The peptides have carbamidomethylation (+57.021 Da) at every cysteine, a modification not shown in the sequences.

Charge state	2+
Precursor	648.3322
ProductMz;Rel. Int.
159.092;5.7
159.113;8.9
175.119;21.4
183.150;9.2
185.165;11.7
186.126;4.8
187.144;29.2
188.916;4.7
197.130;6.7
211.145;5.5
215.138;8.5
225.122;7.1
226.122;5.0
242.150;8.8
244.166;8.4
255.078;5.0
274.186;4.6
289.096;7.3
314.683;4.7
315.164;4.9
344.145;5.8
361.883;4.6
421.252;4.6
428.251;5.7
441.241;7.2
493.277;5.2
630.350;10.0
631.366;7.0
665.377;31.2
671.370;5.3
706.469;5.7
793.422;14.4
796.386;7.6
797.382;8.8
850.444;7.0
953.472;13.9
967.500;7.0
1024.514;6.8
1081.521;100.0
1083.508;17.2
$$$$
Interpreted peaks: 1081.521 = y9; 665.377 = y5; 187.144 = a2; 175.119 = y1; 793.422 = y6; 953.472 = y7; 242.150 = int(LGA); 215.138 = b2; 244.166 = a3; 289.096 = int(CQ); 1024.514 = y8; 197.130 = b2-H2O; 274.186 = y2; 421.252 = y3
Candidates:
1) TLGACQPFFVR (high, 99%)
Molecular formula: C59H90N16O15S; Intensity explained: 59%; Bond coverage: 8 of 10; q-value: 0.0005; Observed mass: 1294.650 Da

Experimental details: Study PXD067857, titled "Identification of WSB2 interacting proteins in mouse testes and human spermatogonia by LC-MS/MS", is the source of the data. The study covers Homo sapiens and Mus musculus. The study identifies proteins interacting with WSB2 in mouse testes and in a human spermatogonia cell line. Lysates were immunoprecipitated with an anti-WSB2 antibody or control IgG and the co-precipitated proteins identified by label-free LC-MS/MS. Experimental condition: material: testis lysate; treatment: control IgG pull-down. The enzyme used for digestion was trypsin. The instrument was Orbitrap Fusion Lumos. The peak lists were processed by MaxQuant, which moves fragments of known charge to their 1+ m/z.